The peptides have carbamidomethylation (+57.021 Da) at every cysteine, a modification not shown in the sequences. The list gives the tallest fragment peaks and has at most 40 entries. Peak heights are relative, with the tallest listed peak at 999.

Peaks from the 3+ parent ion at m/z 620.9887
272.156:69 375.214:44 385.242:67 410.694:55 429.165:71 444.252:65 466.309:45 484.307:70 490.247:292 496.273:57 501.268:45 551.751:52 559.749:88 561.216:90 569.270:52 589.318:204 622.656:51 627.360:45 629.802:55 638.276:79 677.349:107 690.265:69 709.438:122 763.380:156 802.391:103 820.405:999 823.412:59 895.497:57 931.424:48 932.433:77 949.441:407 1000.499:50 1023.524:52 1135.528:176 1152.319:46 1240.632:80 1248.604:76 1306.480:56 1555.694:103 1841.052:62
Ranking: {"GLTLVELWEGSSVDDIK": 0.99}
Mods: none; Formula: C83H133N19O29; Precursor mass error: -4.0 ppm; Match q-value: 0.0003; Order not shown by the fragments: G1-T3, D14-K17
Marked peaks: y8 820.41 | y9 949.44 | y4 490.25 | y5 589.32 | y10 1135.53 | y7 763.38 | y8-H2O 802.39 | y10-NH3(2+) 559.75 | y9-NH3 932.43 | y11 1248.60 | b5 484.31 | b3 272.16 | b4 385.24 | y9-H2O 931.42 | b5-H2O 466.31

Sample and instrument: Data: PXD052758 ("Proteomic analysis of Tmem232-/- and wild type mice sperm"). This one is from Mus musculus. Digestion: trypsin. Which instrument? timsTOF Pro. Where isotope peaks gave a fragment's charge, it was converted to its singly charged m/z.